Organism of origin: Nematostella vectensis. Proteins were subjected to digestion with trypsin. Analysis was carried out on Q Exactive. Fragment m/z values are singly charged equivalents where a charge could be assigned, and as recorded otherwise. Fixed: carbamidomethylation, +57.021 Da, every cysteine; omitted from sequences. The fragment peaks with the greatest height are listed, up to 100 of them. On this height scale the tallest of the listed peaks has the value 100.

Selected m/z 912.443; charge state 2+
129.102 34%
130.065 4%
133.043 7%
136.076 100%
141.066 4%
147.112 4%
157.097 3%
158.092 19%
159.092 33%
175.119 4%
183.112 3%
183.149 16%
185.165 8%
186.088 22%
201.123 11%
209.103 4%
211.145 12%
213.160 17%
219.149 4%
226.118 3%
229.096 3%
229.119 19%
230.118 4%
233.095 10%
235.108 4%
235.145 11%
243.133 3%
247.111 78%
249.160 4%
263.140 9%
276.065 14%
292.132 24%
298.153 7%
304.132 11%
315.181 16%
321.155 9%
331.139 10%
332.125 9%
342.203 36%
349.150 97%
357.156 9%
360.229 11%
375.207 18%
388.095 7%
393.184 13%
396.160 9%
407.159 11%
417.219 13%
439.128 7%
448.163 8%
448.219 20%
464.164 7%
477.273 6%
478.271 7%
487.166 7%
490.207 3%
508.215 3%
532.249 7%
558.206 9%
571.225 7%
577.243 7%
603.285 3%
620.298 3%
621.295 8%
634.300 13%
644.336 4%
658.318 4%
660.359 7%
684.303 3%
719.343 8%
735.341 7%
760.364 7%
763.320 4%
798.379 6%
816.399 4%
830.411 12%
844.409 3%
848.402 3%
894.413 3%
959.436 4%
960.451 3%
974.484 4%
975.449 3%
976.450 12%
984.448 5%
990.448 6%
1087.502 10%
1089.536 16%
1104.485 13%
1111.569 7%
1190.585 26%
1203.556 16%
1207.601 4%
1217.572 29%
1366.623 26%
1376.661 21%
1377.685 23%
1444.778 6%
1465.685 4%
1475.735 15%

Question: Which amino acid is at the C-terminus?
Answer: Methionine (M).

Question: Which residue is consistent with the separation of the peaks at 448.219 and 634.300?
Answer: The step is 186.081; tryptophan (W) has residue mass 186.079 and matches it.

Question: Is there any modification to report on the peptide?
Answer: Negative.

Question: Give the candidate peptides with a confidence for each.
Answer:
1. NAYVWTLQEGTWKPM (99%)

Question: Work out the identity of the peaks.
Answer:
- 136.076: immonium Y
- 349.150: b3
- 247.111: y2
- 159.092: immonium W
- 1190.585: y10
- 186.088: b2
- 1376.661: y11
- 448.219: b4
- 158.092: a2
- 375.207: y3
- 315.181: internal WK
- 1089.536: y9
- 1475.735: y12
- 634.300: b5
- 830.411: b7-18
- 976.450: y8
- 235.145: internal YV-28
- 1087.502: b9-18
- 331.139: b3-18
- 332.125: b3-17
- 263.140: internal YV
- 321.155: a3
- 719.343: y6
- 735.341: b6
- 959.436: y8-17
- 235.108: internal AY
- 848.402: y7

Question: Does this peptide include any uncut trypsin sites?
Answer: None were missed.

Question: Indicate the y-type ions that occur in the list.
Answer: y2, y3, y6, y7, y8, y9, y10, y11 and y12.